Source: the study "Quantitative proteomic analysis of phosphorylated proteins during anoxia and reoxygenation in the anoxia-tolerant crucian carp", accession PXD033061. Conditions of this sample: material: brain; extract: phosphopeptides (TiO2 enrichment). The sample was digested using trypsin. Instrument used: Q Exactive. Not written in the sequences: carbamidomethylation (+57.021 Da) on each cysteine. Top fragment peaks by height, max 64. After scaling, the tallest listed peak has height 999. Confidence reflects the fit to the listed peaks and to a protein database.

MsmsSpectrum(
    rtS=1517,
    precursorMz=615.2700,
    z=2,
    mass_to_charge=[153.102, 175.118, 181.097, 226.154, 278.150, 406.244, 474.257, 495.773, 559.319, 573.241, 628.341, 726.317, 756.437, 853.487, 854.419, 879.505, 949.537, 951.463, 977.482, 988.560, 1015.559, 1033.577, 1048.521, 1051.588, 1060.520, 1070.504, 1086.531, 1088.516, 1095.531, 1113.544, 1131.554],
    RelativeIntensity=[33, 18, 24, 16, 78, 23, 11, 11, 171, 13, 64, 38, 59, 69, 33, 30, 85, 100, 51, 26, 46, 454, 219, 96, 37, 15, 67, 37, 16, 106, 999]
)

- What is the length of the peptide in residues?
  A total of 10 residues.

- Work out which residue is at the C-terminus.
  R = arginine.

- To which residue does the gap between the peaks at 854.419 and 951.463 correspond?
  The residue mass of proline (P) is 97.053, which matches the gap of 97.044.

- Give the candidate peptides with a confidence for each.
  T(+79.97)PPKS(+79.97)PSSLR
How sure: very high

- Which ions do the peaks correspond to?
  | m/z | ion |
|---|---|
| 175.118 | y1 |
| 181.097 | b2-H3PO4 |
| 278.150 | b3-H3PO4 |
| 406.244 | b4-H3PO4 |
| 559.319 | y5 |
| 573.241 | b5-H3PO4 |
| 628.341 | y6-H3PO4 |
| 726.317 | y6 |
| 756.437 | y7-H3PO4 |
| 853.487 | y8-H3PO4 |
| 854.419 | y7 |
| 951.463 | y8 |
| 1048.521 | y9 |

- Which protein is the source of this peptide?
  Microtubule-associated protein tau-like isoform X1 (LOC113048151, A0A6P6K088, Carassius auratus), residues 534 to 543.

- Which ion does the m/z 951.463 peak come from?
  mz=951.463; ion=y8; description=the last 8 residues (PKSPSSLR), charge 1+

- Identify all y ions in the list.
  y1, y5, y6, y7, y8 and y9.